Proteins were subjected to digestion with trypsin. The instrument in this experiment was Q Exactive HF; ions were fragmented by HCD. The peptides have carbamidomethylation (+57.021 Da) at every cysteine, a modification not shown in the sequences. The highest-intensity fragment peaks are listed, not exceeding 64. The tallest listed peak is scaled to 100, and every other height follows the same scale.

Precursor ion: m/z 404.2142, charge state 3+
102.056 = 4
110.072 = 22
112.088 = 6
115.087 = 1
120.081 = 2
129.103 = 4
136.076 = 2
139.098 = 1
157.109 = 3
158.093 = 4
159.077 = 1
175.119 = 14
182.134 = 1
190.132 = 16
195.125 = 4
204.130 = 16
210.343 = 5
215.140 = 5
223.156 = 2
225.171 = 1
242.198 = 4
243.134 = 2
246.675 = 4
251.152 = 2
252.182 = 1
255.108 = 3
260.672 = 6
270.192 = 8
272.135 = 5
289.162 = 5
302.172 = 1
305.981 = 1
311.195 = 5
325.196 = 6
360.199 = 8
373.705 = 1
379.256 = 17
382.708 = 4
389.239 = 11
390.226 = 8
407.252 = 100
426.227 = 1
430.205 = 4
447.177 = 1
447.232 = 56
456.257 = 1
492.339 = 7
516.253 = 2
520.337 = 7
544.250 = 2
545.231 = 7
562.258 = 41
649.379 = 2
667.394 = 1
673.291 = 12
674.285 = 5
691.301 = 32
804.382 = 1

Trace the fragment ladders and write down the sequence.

Precursor m/z = 404.2142, charge = 3+, neutral mass = 1209.621 Da.

y fragments, read from the C-terminus, starting with one water and one proton (19.018):
y1 175.119: +156.101 = R
y2 289.162: +114.043 = N
y3 360.199: +71.037 = A
y4 447.232: +87.033 = S
y5 562.258: +115.026 = tentatively D
y6 691.301: +129.043 = E
y7 804.382: +113.081 = L/I
Gap from the last y ion to MH+: 406.25 = an unresolved gap

b ladder, read from the N-terminal end, beginning with a proton (1.007):
b2 270.192: +269.185 = a mass that would fit L/I + R
b3 407.252: +137.060 = H
b4 520.337: +113.085 = L/I
b5 649.379: +129.042 = E

Sequence with mass gaps: (269.185 Da)HLE(115.026 Da)SANR. Read L as L or I.

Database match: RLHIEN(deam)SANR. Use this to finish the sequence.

RL accounts for the 269.185 gap (calc. 269.185).
N(deam) accounts for the 115.026 gap (calc. 115.027).
Peptide mass: 1209.621 Da (calculated).

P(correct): 99%
Assigned peaks:
- 175.119: y1
- 289.162: y2
- 360.199: y3
- 447.232: y4
- 562.258: y5
- 691.301: y6
- 804.382: y7
- 270.192: b2
- 407.252: b3
- 204.130: b3 2+
- 520.337: b4
- 260.672: b4 2+
- 649.379: b5
- 325.196: b5 2+
- 382.708: b6 2+
- 426.227: b7 2+
- 157.109: y1-H2O
- 158.093: y1-NH3
- 272.135: y2-NH3
- 430.205: y4-NH3
- 544.250: y5-H2O
- 545.231: y5-NH3
- 673.291: y6-H2O
- 252.182: b2-H2O
- 389.239: b3-H2O
- 390.226: b3-NH3
- 195.125: b3-H2O 2+
- 373.705: b6-H2O 2+
- 242.198: a2
- 379.256: a3
- 492.339: a4
- 159.077: internal SA
- 215.140: internal IE-CO
- 223.156: internal LH-CO
- 243.134: internal IE
- 251.152: internal LH
- 102.056: Imm-E
- 110.072: Imm-H
- 112.088: Imm-R-NH3